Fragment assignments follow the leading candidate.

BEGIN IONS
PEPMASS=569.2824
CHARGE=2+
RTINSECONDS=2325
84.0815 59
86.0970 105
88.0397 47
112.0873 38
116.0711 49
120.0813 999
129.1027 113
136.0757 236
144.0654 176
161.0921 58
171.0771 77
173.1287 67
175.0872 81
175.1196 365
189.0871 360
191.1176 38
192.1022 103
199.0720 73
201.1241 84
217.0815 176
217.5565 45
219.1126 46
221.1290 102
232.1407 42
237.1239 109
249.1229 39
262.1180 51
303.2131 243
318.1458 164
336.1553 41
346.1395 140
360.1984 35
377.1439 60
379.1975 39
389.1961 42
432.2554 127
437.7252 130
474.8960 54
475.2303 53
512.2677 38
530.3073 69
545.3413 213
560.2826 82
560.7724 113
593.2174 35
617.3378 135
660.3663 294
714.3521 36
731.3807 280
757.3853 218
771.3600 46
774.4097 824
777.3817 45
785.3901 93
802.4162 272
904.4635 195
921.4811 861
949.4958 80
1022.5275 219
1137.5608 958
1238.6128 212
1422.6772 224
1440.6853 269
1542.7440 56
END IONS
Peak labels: y1 175.1196; y2 303.2131; y3 432.2554; y4 545.3413; y5 660.3663; y6 774.4097; y7 921.4811; y8 1022.5275; b2 217.0815; b5 593.2174; y6-NH3 757.3853; y6-NH3++ 379.1975; b2-H2O 199.0720; b3-H2O 346.1395; a1 88.0397; a2 189.0871; a3 336.1553; parent-NH3++ 560.7724; int(TF-CO) 221.1290; int(TF) 249.1229; int(FN) 262.1180; int(FND) 377.1439; Imm-K-NH3 84.0815; Imm-L/I 86.0970; Imm-R-NH3 112.0873; Imm-F 120.0813
Peptide: DTFNDIEKR (high)
Modifications: none | Calculated monoisotopic mass: 1136.5462 Da | Precursor mass error: +3.6 ppm | Explained intensity: 54% | Cleavages seen: 8 of 8 | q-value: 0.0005 | Taxon: Homo sapiens | Neutral mass: 1136.550 Da | Residues the ladder does not order: none

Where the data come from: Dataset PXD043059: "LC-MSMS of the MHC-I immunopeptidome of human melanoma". The specimen is from Homo sapiens. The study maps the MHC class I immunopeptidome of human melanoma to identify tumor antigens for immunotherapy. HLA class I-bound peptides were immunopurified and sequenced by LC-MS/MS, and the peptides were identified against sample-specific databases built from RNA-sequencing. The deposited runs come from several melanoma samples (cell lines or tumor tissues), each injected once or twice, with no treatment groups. Experimental condition: extract: MHC class I immunoprecipitated peptides. No digest: the peptides were measured without adding a protease. Spectra were acquired on orbitrap.